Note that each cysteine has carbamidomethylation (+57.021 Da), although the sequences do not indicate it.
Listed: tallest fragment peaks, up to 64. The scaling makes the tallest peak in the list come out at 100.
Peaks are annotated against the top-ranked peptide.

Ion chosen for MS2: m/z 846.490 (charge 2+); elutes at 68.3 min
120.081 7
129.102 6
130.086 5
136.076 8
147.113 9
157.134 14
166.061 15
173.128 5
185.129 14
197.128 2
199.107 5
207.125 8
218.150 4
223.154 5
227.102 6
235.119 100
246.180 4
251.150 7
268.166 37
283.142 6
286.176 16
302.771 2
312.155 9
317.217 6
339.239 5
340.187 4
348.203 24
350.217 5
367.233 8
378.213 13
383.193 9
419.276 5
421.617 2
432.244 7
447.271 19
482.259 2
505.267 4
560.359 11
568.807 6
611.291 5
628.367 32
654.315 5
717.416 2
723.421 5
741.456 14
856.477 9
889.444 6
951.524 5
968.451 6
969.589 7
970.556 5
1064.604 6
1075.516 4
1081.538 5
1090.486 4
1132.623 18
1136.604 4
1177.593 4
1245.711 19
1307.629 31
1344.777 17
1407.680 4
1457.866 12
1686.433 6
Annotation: b2 235.119 | y6 628.367 | b3 348.203 | b4 447.271 | y11 1245.711 | y10 1132.623 | y12 1344.777 | y7 741.456 | y13 1457.866 | b5 560.359 | int(PVD) 312.155 | int(PVDA) 383.193 | y1 147.113 | y8 856.477 | Y immonium 136.076 | a2 207.125 | int(HL) 251.150 | y4 432.244 | y3 317.217 | y1-H2O 129.102 | b9 1064.604 | b8 951.524 | b6 723.421 | a4 419.276 | int(HL-CO) 223.154 | int(HLV) 350.217 | y1-NH3 130.086 | y2 246.180 | int(IYLD) 505.267 | int(PV) 197.128 | int(PVDAV) 482.259
ID: PHLVIYLDLPVDAVK
Chance of being right: 0.99
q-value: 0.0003
Protein match: NADH dehydrogenase [ubiquinone] 1 alpha subcomplex subunit 10, mitochondrial (ND-42, P91929)
Neutral mass: 1690.965 Da

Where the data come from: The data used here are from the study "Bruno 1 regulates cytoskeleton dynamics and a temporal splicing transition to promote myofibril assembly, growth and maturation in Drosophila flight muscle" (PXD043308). The sample was sourced from Drosophila melanogaster. Sample conditions: material: flight muscle. enzyme=trypsin. Instrument: Q Exactive HF, HCD.